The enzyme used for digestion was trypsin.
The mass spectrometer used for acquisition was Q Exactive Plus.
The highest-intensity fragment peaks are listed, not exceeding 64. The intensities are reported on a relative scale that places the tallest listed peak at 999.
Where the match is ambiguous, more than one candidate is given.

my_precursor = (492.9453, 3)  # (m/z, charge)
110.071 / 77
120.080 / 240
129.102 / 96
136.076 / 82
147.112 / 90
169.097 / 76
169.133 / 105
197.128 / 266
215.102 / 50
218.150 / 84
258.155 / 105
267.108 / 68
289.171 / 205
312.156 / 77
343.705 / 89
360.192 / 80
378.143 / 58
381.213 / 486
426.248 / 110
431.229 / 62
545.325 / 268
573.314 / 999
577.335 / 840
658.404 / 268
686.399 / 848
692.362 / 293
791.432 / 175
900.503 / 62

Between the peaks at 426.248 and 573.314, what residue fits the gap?
gap=147.066; residue=phenylalanine (F); residue mass=147.068

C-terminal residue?
It is lysine (K).

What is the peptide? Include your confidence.
TRPAFLVDPVYAK
Estimated confidence: 0.99

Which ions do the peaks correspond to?
573.314 -> b5, 686.399 -> b6, 577.335 -> y5, 381.213 -> y3, 692.362 -> y6, 658.404 -> a6, 197.128 -> internal PV, 120.080 -> immonium F, 289.171 -> y5^2, 791.432 -> y7, 426.248 -> b4, 258.155 -> b2, 169.133 -> internal PV-CO, 129.102 -> y1-H2O, 147.112 -> y1, 343.705 -> b6^2, 218.150 -> y2, 136.076 -> immonium Y, 360.192 -> internal PVY, 312.156 -> internal VDP, 169.097 -> internal PA, 431.229 -> internal PVYA, 900.503 -> b8, 215.102 -> internal VD

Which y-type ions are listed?
y1, y2, y3, y5, y6 and y7.

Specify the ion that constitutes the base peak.
Ion: b5. m/z: 573.314. Corresponds to the first 5 residues (TRPAF), charge 1+.

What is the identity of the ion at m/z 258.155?
The annotation at m/z 258.155 is b2, which stands for the first 2 residues (TR), charge 1+.